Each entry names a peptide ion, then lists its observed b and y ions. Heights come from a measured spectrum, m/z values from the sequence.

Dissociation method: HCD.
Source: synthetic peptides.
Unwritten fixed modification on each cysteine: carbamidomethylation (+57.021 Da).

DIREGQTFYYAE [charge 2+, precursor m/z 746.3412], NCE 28
'148.060' '38' = y1
'219.098' '73' = y2
'229.118' '2' = b2
'382.161' '23' = y3
'385.219' '6' = b3
'400.698' '5' = b7^2
'474.233' '11' = b8^2
'514.262' '3' = b4
'545.224' '8' = y4
'555.764' '18' = b9^2
'571.283' '3' = b5
'637.296' '4' = b10^2
'672.815' '2' = b11^2
'699.342' '13' = b6
'800.390' '20' = b7
'947.458' '72' = b8
'1110.521' '100' = b9
'1263.564' '2' = y10
'1273.585' '35' = b10
'1344.622' '7' = b11

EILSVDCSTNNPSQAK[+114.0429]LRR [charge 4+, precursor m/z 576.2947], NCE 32
'175.119' '8' = y1
'243.134' '22' = b2
'356.218' '4' = b3
'357.212' '9' = y8^3
'443.272' '5' = y6^2
'486.789' '11' = y7^2
'535.315' '100' = y8^2
'542.318' '3' = b5
'549.278' '4' = y13^3
'592.336' '44' = y9^2
'649.358' '71' = y10^2
'657.345' '3' = b6
'699.882' '60' = y11^2
'743.398' '82' = y12^2
'823.413' '38' = y13^2
'880.926' '64' = y14^2
'930.461' '10' = y15^2
'973.977' '9' = y16^2

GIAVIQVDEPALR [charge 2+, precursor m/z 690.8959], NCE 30
'171.113' '26' = b2
'175.119' '6' = y1
'242.150' '100' = b3
'288.203' '1' = y2
'341.218' '63' = b4
'454.302' '10' = b5
'456.293' '28' = y4
'464.248' '5' = y8^2
'520.790' '5' = y9^2
'582.361' '5' = b6
'585.336' '29' = y5
'681.429' '2' = b7
'700.362' '47' = y6
'799.431' '53' = y7
'927.489' '84' = y8
'1040.573' '69' = y9
'1139.642' '11' = y10
'1210.679' '6' = y11

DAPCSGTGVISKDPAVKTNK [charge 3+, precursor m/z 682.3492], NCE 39
'131.081' '2' = y2^2
'147.113' '30' = y1
'187.071' '22' = b2
'261.156' '31' = y2
'284.124' '28' = b3
'362.203' '52' = y3
'379.232' '14' = y7^2
'490.298' '44' = y4
'544.309' '5' = y10^2
'589.367' '19' = y5
'600.851' '2' = y11^2
'660.404' '10' = y6
'678.896' '2' = y13^2
'729.420' '3' = y14^2
'757.457' '100' = y7
'757.930' '3' = y15^2
'801.446' '8' = y16^2
'872.484' '24' = y8
'881.462' '7' = y17^2
'1000.579' '6' = y9
'1087.611' '19' = y10
'1200.695' '8' = y11

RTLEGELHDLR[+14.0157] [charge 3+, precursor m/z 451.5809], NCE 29
'189.135' '16' = y1
'250.645' '1' = b4^2
'277.656' '85' = y4^2
'302.219' '73' = y2
'334.198' '33' = y5^2
'371.240' '10' = b3
'400.219' '3' = b7^2
'417.246' '59' = y3
'427.230' '12' = y7^2
'468.749' '8' = b8^2
'491.751' '1' = y8^2
'500.283' '21' = b4
'526.262' '24' = b9^2
'548.293' '1' = y9^2
'554.305' '58' = y4
'557.304' '29' = b5
'582.804' '1' = b10^2
'598.817' '2' = y10^2
'667.389' '14' = y5
'686.347' '100' = b6
'799.431' '43' = b7
'853.453' '4' = y7

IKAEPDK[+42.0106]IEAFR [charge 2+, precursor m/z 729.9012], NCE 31
'175.119' '6' = y1
'242.186' '16' = b2
'313.223' '8' = b3
'322.187' '2' = y2
'393.224' '5' = y3
'442.266' '9' = b4
'509.272' '12' = y8^2
'522.267' '6' = y4
'635.351' '5' = y5
'654.346' '1' = b6
'673.359' '35' = y11^2
'805.457' '16' = y6
'920.484' '5' = y7
'1017.536' '100' = y8
'1146.579' '22' = y9
'1217.616' '79' = y10